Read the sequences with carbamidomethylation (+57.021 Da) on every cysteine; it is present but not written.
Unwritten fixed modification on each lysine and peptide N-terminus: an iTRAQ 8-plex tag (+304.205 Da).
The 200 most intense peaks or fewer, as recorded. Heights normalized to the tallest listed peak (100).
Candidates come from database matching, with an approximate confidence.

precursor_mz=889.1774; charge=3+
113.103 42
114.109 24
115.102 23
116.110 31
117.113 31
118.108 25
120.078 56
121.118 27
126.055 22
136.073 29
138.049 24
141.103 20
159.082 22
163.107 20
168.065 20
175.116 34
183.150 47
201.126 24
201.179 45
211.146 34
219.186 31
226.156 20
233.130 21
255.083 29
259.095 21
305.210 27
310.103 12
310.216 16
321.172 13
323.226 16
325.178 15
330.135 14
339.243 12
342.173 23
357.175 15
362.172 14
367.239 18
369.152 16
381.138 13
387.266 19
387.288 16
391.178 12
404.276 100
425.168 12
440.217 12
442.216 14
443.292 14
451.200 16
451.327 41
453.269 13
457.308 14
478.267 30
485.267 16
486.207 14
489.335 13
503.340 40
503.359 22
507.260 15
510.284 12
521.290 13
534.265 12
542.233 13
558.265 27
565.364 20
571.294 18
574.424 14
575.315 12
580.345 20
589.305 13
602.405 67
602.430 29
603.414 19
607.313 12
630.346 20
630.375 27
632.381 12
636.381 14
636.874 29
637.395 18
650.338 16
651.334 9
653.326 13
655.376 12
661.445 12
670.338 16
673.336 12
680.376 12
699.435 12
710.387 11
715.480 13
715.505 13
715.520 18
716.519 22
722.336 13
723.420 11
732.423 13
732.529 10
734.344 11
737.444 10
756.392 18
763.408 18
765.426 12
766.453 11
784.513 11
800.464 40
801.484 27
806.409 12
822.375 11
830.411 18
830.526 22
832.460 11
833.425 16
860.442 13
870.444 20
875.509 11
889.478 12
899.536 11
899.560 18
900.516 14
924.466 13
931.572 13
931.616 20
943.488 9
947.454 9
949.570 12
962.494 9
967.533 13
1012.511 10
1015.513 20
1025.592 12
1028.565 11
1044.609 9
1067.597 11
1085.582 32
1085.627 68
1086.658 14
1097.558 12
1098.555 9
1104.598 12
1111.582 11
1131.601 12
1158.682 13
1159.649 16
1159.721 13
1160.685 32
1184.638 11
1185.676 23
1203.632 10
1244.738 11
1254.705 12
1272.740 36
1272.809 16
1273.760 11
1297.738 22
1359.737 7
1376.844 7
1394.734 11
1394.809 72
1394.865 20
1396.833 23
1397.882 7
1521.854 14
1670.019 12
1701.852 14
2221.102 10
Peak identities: 175.116 y1 +R, 387.266 y3 +LV, 630.346 y6 +GAD, 800.464 y8 +GL, 899.536 y9 +V, 1028.565 y10 +E, 1085.582 y11 +G, 1184.638 y12 +V, 1297.738 y13 +L, 1394.809 y14 +P, 404.276 b1 +V, 503.340 b2 +V, 602.405 b3 +V, 715.505 b4 +L, 1044.609 b7 +NTN, 1158.682 b8 +N, 485.267 y4-NH3, 967.533 y19-NH3^2, 1254.705 b9-NH3, 574.424 a3, 305.210 cleaved tag, 113.103 reporter ion, 114.109 reporter ion, 115.102 reporter ion, 116.110 reporter ion, 117.113 reporter ion, 118.108 reporter ion, 121.118 reporter ion, 603.414 b3 M+1
Call: VVVLNTNNLPLVGEVGLGADLVR
P(correct): 90%
PTMs: only the fixed ones
Calculated monoisotopic mass: 2664.5481 Da
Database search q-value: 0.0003

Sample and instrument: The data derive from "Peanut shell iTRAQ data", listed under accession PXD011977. The sample was sourced from Arachis hypogaea. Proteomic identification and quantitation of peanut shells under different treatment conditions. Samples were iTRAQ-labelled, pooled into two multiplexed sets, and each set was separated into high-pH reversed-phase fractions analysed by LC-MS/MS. Recorded for this sample: run type: fraction series; material: shell; extract: high-pH reversed-phase peptide fraction; itraq channels: mixed treatment conditions. The digest was prepared with trypsin. Measurements were performed with TripleTOF 5600 as the instrument.